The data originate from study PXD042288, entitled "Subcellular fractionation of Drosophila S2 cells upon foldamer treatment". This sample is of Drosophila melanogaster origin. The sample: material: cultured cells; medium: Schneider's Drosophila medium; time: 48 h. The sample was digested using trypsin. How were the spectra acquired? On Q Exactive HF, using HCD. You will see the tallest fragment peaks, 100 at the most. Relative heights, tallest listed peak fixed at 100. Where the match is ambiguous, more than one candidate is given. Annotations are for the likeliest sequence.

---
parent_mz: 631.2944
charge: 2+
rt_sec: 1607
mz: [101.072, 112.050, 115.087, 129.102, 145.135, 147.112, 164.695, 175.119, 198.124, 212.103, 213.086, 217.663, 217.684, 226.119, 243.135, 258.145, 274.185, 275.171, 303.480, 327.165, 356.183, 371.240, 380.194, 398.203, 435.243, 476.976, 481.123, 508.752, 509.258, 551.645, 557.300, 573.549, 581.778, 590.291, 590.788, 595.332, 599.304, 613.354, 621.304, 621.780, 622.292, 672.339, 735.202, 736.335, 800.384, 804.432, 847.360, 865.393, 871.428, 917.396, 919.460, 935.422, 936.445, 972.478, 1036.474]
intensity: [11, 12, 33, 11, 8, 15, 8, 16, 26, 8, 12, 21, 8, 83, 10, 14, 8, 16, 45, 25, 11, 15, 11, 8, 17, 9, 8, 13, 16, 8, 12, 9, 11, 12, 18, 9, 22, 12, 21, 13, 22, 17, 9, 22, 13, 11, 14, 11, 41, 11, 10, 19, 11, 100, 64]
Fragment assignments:
imm. Q	101.072
y1	175.119
a2	198.124
b2	226.119
b3	327.165
y3-CH4SO	371.240
b4-H2O	380.194
b4	398.203
y3	435.243
y5	621.304
precursor-H2O++	622.292
y6	736.335
y7-NH3	847.360
y8-CH4SO	871.428
y8	935.422
y9-CH4SO	972.478
y9	1036.474
ID: PQTAQDADLM(+15.99)R
Confidence in the match: 99%
Modifications: oxidation on M10 | Precursor error: -2.1 ppm